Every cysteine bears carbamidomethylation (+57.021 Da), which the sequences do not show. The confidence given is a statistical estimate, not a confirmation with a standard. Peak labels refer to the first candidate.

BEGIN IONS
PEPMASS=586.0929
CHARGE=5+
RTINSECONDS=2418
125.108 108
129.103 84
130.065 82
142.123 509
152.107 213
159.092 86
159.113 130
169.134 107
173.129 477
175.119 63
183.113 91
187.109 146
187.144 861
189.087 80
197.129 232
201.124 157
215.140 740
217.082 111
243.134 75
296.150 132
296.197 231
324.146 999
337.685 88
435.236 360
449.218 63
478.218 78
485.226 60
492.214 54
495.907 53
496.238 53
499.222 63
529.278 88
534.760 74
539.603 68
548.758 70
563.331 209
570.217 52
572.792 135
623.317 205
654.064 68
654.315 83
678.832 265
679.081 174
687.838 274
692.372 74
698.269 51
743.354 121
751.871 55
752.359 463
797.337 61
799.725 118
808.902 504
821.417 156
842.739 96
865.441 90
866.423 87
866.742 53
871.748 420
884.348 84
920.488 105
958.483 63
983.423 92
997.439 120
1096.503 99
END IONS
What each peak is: [(175.119, "y_1"), (435.236, "y_3"), (563.331, "y_4"), (692.372, "y_5"), (821.417, "y_6"), (920.488, "y_7"), (529.278, "y_8++"), (572.792, "y_9++"), (623.317, "y_10++"), (687.838, "y_11++"), (752.359, "y_12++"), (808.902, "y_13++"), (539.603, "y_13+++"), (865.441, "y_14++"), (958.483, "y_15++"), (799.725, "y_19+++"), (842.739, "y_20+++"), (871.748, "y_21+++"), (215.140, "b_2"), (337.685, "y_5-H2O++"), (678.832, "y_11-H2O++"), (743.354, "y_12-H2O++"), (197.129, "b_2-H2O"), (296.197, "b_3-H2O"), (187.144, "a_2"), (159.113, "int(VS-CO)"), (173.129, "int(TV-CO)"), (183.113, "int(TV-H2O)"), (187.109, "int(VS)"), (189.087, "int(TS)"), (201.124, "int(TV)"), (217.082, "int(SE)"), (243.134, "int(LE)"), (159.092, "imm W")]
Possible identities:
* LTVSESEHQWLLEQ[Deamidated]TSHVEEKPYR 0.99
Theoretical neutral mass: 2925.4145 Da | Error: +4.7 ppm | Intensity explained: 66% | From protein: Alpha/beta-tubulin-N-acetyltransferase 9 (NAT9, Q9BTE0) | Position in protein: 177-200 | Organism: Homo sapiens

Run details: Sample from Homo sapiens. The protein sample was treated with trypsin for digestion. Fragment ions were generated by HCD.